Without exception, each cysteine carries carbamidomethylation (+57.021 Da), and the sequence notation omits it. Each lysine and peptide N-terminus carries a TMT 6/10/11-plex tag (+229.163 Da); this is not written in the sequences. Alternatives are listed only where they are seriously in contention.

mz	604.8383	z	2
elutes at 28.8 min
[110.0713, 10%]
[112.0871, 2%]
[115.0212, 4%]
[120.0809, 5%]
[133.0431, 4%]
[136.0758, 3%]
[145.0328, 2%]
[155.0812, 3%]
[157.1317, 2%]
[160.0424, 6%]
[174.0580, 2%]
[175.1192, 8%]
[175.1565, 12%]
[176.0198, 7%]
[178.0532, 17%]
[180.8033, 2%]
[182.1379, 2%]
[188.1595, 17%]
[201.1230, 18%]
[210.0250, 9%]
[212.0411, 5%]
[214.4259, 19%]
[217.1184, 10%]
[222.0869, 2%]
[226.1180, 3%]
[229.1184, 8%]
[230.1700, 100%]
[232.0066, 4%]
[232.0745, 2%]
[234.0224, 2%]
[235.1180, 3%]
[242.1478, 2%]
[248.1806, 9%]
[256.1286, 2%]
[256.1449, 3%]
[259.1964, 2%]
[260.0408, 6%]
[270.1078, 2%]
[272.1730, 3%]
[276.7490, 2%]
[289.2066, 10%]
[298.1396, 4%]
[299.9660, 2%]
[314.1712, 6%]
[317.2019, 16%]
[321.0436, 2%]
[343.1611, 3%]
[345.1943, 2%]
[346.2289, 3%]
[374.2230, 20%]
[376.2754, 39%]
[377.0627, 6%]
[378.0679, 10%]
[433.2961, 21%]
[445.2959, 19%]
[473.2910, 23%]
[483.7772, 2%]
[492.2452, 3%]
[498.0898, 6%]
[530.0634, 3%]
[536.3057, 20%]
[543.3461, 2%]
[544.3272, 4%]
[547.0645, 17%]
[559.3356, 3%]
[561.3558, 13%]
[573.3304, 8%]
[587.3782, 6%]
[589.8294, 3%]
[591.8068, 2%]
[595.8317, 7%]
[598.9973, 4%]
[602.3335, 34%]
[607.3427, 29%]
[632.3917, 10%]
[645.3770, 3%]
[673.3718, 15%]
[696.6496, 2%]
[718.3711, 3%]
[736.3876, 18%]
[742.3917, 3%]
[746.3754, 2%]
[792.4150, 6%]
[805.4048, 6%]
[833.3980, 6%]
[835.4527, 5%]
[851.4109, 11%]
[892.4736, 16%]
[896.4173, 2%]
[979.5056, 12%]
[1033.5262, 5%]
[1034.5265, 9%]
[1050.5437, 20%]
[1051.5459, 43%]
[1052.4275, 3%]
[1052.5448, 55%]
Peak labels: 376.28 -> y1+ | 536.31 -> y2+ | 607.34 -> y3+ | 736.39 -> y4+ | 835.45 -> y5+ | 892.47 -> y6+ | 317.20 -> b1+ | 374.22 -> b2+ | 473.29 -> b3+ | 602.33 -> b4+ | 673.37 -> b5+ | 833.40 -> b6+ | 718.37 -> y4-H2O+ | 289.21 -> a1+ | 346.23 -> a2+ | 445.30 -> a3+ | 645.38 -> a5+ | 805.40 -> a6+ | 595.83 -> precursor-H2O++ | 133.04 -> immonium C(cam) | 230.17 -> whole tag
Candidate: SGVEACK
Assignment confidence: 0.99
Mods: only the fixed ones
Precursor error: -1.3 ppm
Matched intensity: 42%
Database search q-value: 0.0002
Measured neutral mass: 1207.662 Da

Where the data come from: Protease used: trypsin.